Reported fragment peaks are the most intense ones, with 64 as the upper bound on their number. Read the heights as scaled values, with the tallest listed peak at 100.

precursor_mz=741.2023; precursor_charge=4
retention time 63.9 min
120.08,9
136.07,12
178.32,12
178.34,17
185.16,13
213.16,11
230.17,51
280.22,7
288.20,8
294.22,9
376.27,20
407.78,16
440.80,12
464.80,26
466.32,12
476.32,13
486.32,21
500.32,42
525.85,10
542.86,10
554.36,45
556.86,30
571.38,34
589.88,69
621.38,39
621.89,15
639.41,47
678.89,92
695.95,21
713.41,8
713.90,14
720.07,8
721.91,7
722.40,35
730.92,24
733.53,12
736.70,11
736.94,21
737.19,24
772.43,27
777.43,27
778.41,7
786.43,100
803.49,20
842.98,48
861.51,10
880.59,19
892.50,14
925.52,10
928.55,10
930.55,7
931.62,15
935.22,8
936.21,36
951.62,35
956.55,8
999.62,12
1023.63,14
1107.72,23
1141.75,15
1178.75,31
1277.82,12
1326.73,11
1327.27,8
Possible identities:
  [+229.1629]-K[+229.1629]VQGGALEDSQLVAGVAFK[+229.1629]K[+229.1629], near certain
PTMs: a TMT 6/10/11-plex tag on the N-terminus, a TMT 6/10/11-plex tag on K1, a TMT 6/10/11-plex tag on K19 and a TMT 6/10/11-plex tag on K20 | Elemental formula: C123[13C]16H233N29[15N]4O36 | Share of listed intensity explained: 72% | Cleavages seen: 16 of 19 | From protein: T-complex protein 1 subunit eta (CCT7, Q99832) | Taxon: Homo sapiens | Precursor neutral mass: 2960.780 Da | Order taken from the database: V2-Q3, F18-K19
Peak assignments: 376.27 [y1], 880.59 [y3], 440.80 [y3++], 951.62 [y4], 476.32 [y4++], 525.85 [y5++], 1107.72 [y6], 554.36 [y6++], 1178.75 [y7], 589.88 [y7++], 1277.82 [y8], 639.41 [y8++], 695.95 [y9++], 803.49 [y11++], 294.22 [b1++], 407.78 [b3++], 464.80 [b5++], 999.62 [b6], 500.32 [b6++], 556.86 [b7++], 621.38 [b8++], 678.89 [b9++], 722.40 [b10++], 786.43 [b11++], 842.98 [b12++], 892.50 [b13++], 713.41 [b10-H2O++], 713.90 [b10-NH3++], 777.43 [b11-H2O++], 736.94 [prec-NH3++++], 185.16 [LV-CO internal], 213.16 [LV internal], 120.08 [immonium F], 230.17 [whole tag], 737.19 [prec-NH3++++ M+1]

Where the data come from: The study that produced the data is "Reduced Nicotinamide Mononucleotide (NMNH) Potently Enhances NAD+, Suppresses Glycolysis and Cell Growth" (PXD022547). Organism of origin: Homo sapiens. The study tests whether reduced nicotinamide mononucleotide (NMNH) raises NAD+ and NADH more strongly than NMN and how it affects glycolysis, the TCA cycle and cell growth. Proteomics of human cultured cells treated with NMNH or control used TMT sixplex labelling, so each run holds a mix of conditions, apparently split into HPLC fractions. Conditions of this sample: material: cultured cells. Enzyme: trypsin. The mass spectrometer used was Orbitrap Fusion Lumos, with HCD as the fragmentation method.